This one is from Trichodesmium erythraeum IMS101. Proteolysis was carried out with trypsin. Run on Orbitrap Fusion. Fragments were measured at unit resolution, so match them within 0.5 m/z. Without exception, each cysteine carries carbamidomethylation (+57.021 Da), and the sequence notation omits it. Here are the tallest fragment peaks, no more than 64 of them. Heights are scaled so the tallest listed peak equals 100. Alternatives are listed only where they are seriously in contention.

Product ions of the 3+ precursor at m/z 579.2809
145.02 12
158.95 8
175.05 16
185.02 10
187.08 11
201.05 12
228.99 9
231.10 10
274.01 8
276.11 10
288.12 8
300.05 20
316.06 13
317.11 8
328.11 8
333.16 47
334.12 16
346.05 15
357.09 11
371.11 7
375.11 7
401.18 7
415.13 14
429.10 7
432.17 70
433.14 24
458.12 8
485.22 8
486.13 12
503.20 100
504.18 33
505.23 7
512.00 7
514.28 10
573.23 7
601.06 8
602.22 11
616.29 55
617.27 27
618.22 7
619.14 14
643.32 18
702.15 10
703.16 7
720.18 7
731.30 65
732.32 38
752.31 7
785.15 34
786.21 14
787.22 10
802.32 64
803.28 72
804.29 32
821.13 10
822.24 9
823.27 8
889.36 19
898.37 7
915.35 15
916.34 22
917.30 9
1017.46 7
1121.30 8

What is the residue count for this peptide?
The peptide is 17 residues long.

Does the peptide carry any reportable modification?
No modifications to list.

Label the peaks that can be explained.
175.05 y1, 276.11 y2, 333.16 y3, 432.17 y4, 503.20 y5, 616.29 y6, 731.30 y7, 802.32 y8, 915.35 y9, 458.12 y9++, 145.02 b2, 274.01 b3, 375.11 b4, 619.14 b6, 720.18 b7, 821.13 b8, 316.06 y3-NH3, 415.13 y4-NH3, 485.22 y5-H2O, 898.37 y9-NH3, 357.09 b4-H2O, 486.13 b5-H2O, 601.06 b6-H2O, 916.34 b9-H2O, 702.15 b7-H2O or b14++, 573.23 parent-H2O+++, 433.14 y4 isotope, 732.32 y7 isotope, 917.30 b9-H2O isotope

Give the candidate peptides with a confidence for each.
SGETEDTTIADLAVGTR [99%]